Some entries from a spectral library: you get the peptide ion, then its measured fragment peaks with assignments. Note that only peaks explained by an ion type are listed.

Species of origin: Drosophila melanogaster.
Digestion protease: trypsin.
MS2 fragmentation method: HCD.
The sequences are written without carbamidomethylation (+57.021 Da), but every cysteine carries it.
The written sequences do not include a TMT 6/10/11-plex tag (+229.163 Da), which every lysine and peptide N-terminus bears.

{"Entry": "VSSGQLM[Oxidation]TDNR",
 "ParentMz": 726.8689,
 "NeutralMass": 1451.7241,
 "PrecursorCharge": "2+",
 "peaks": [[112.087,70,"R-NH3 immonium"],[158.093,122,"y1-NH3+"],[175.119,386,"y1+"],[230.170,615,"tag ion"],[272.136,203,"y2-NH3+"],[289.162,999,"y2+"],[301.244,225,"a1+"],[329.239,176,"b1+"],[404.190,101,"y3+"],[416.272,94,"b2+"],[560.325,67,"b4+"],[660.389,130,"a5+"],[688.386,281,"b5+"],[773.475,79,"a6+"],[801.469,121,"b6+"],[884.505,46,"b7-CH4SO+"],[1060.504,85,"y10-CH4SO+"],[1100.583,73,"b9-CH4SO+"]]}
Conf.: 99%